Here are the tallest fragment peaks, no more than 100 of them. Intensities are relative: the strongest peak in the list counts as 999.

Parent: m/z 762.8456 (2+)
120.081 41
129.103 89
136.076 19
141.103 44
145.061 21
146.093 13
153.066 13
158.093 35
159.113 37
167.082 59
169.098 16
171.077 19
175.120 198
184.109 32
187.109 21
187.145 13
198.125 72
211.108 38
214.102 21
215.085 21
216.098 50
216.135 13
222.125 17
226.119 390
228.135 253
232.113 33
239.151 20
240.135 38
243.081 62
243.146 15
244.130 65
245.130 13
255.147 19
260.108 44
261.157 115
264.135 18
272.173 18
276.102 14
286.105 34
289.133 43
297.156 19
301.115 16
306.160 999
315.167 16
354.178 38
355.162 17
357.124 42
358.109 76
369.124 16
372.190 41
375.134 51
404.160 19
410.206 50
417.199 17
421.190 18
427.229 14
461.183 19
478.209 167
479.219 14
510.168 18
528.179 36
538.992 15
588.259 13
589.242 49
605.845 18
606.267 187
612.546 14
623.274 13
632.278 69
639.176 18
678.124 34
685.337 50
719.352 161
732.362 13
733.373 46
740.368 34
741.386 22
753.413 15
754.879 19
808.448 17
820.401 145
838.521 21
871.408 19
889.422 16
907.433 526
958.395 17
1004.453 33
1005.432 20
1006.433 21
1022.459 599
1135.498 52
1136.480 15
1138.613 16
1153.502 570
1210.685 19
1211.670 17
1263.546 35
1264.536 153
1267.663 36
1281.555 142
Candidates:
1. GSVQMDSTLQGDMR, probability 99%
Modified residues: none
Precursor mass error: +3.8 ppm
Matched intensity: 76%
Bonds covered: 12 of 13
Annotated peaks: {"175.120": "y1", "306.160": "y2", "421.190": "y3", "478.209": "y4", "606.267": "y5", "719.352": "y6", "820.401": "y7", "907.433": "y8", "1022.459": "y9", "1153.502": "y10", "1281.555": "y11", "145.061": "b2", "244.130": "b3", "372.190": "b4", "158.093": "y1-NH3", "289.133": "y2-NH3", "404.160": "y3-NH3", "461.183": "y4-NH3", "588.259": "y5-H2O", "589.242": "y5-NH3", "889.422": "y8-H2O", "1004.453": "y9-H2O", "1005.432": "y9-NH3", "1135.498": "y10-H2O", "1136.480": "y10-NH3", "1263.546": "y11-H2O", "1264.536": "y11-NH3", "632.278": "y11-H2O²⁺", "226.119": "b3-H2O", "354.178": "b4-H2O", "355.162": "b4-NH3", "216.135": "a3", "159.113": "internal-SV-CO", "169.098": "internal-SV-H2O", "187.109": "internal-SV", "228.135": "internal-VQ", "232.113": "internal-QM-CO", "260.108": "internal-QM", "297.156": "internal-SVQ-H2O", "301.115": "internal-QGD", "315.167": "internal-SVQ", "375.134": "internal-QMD", "417.199": "internal-DSTL", "1006.433": "y9-NH3 iso1"}

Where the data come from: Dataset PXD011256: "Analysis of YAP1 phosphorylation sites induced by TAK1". The analysed material came from Homo sapiens. Anti-Flag immunoprecipitation of YAP from transfected HEK293T cells, trypsin digestion 16 h, C18 ZipTip desalting; nano-LC (Easy nLC, 12 cm C18 1.9 µm column) on LTQ Orbitrap Elite; label-free phosphosite quantitation by extracted ion chromatograms. Sample details: strain: HEK293T; material: cells; genotype: Flag-YAP with HA-TAK1 overexpression; extract: anti-Flag immunoprecipitate (YAP). Digestion was done with trypsin. For these measurements the instrument was LTQ Orbitrap Elite and fragmentation was done by HCD.